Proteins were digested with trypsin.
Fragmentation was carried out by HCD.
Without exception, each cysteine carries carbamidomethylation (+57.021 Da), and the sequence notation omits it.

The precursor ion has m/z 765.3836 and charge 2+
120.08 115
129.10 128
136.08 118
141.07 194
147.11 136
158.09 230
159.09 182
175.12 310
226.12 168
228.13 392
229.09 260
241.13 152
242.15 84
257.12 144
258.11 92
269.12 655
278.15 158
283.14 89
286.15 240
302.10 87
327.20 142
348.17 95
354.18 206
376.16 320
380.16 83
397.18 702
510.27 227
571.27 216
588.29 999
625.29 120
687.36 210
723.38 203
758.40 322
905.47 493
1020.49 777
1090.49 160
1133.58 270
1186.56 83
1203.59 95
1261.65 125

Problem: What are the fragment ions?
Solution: y(1) +R 175.12, y(5) 588.29, y(6) +V 687.36, y(7) +A 758.40, y(8) +F 905.47, y(9) +D 1020.49, y(10) +I 1133.58, y(11) +Q 1261.65, b(1) +[Carbamyl]-P 141.07, b(2) +Q 269.12, b(3) +Q 397.18, b(4) +I 510.27, b(5) +D 625.29, y(1)-NH3 158.09, y(5)-NH3 571.27, b(3)-NH3 380.16, a(2) 241.13, int QI 242.15, int QQ 257.12, int PAN 283.14, imm(F) 120.08

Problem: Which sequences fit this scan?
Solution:
* [Carbamyl]-PQQIDFAVPANMR, 99%

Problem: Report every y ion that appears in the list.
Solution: y1, y5, y6, y7, y8, y9, y10 and y11.

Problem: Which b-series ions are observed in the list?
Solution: b1, b2, b3, b4 and b5.